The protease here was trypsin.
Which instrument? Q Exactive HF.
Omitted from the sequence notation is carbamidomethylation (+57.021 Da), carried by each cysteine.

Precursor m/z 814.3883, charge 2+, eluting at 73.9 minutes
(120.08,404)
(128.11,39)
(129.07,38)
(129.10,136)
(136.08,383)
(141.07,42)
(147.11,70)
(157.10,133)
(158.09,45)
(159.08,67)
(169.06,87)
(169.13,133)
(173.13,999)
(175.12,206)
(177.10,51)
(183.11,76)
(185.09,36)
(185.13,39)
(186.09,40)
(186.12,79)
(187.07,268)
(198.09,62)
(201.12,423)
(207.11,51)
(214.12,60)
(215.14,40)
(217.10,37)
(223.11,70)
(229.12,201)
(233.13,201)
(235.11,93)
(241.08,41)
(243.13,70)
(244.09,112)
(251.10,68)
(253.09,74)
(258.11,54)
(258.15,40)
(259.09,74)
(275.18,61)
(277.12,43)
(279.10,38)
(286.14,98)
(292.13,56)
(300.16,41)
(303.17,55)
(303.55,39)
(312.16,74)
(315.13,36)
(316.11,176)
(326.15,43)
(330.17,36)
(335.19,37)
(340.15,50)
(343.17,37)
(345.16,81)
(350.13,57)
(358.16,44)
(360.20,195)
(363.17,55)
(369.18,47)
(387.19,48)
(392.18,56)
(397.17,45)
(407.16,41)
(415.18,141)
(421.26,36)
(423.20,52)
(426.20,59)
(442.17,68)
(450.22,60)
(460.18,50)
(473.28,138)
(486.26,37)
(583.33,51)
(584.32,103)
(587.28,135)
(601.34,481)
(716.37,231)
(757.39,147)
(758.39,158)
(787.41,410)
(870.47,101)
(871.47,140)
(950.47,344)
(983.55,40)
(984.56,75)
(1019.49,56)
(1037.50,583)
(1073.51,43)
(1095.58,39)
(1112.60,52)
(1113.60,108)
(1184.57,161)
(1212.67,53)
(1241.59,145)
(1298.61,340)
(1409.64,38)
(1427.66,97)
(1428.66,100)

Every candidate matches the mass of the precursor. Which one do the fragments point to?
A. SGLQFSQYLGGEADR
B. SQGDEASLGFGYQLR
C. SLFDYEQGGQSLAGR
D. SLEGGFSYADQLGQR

D, i.e. SLEGGFSYADQLGQR. Matches (b and y ions) = 2 for A, 1 for B, 4 for C and 15 for D.

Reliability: 99%
Annotation:
175.12: y1
360.20: y3
473.28: y4
601.34: y5
716.37: y6
787.41: y7
950.47: y8
1037.50: y9
1184.57: y10
1241.59: y11
1298.61: y12
1427.66: y13
201.12: b2
330.17: b3
387.19: b4
158.09: y1-NH3
343.17: y3-NH3
584.32: y5-NH3
1019.49: y9-H2O
1409.64: y13-H2O
183.11: b2-H2O
312.16: b3-H2O
369.18: b4-H2O
426.20: b5-H2O
173.13: a2
159.08: internal EG-CO
169.06: internal EG-H2O
186.09: internal GQ
187.07: internal EG
207.11: internal FS-CO
215.14: internal LE-CO
217.10: internal FS-H2O
223.11: internal SY-CO
235.11: internal FS
243.13: internal LE
244.09: internal DQ
251.10: internal SY
292.13: internal GFS
300.16: internal LEG
315.13: internal ADQ
350.13: internal YAD
120.08: Imm-F
136.08: Imm-Y
1428.66: y13 isotope